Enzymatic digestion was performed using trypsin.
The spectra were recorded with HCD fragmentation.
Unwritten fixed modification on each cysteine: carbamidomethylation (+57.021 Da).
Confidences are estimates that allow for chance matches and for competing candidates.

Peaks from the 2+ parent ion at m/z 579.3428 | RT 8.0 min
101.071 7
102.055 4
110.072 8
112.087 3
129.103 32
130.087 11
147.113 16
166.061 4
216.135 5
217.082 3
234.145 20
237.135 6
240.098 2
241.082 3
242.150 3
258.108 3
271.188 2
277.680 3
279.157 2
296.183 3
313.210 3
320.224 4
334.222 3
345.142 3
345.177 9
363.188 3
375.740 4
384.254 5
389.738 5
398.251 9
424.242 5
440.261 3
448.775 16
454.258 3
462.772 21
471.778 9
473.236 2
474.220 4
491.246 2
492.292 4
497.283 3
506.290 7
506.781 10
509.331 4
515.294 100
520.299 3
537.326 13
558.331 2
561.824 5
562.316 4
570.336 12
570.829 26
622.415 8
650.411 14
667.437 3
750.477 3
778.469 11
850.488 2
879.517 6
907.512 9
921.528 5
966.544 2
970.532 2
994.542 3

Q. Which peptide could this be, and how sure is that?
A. RRQLIQESK
Reliability: 0.99

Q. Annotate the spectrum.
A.
101.071 → immonium Q
102.055 → immonium E
112.087 → immonium R-NH3
129.103 → y1-H2O
130.087 → y1-NH3
147.113 → y1
216.135 → y2-H2O
217.082 → int. ES
234.145 → y2
240.098 → int. QE-H2O
242.150 → int. QL
258.108 → int. QE
277.680 → b4++
296.183 → b2-NH3
313.210 → b2
334.222 → b5++
345.142 → int. QES
345.177 → y3-H2O
363.188 → y3
389.738 → b6-NH3++
398.251 → b6++
424.242 → b3-NH3
454.258 → b7-NH3++
462.772 → b7++
473.236 → y4-H2O
474.220 → y4-NH3
491.246 → y4
497.283 → b8-H2O++
506.290 → b8++
537.326 → b4-NH3
570.336 → p-H2O++
570.829 → p-NH3++
650.411 → b5-NH3
667.437 → b5
778.469 → b6-NH3
907.512 → b7-NH3
994.542 → b8-NH3

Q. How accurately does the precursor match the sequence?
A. With a calculated m/z of 579.3411, the error comes to +2.9 ppm.

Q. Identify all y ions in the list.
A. y1, y2, y3 and y4.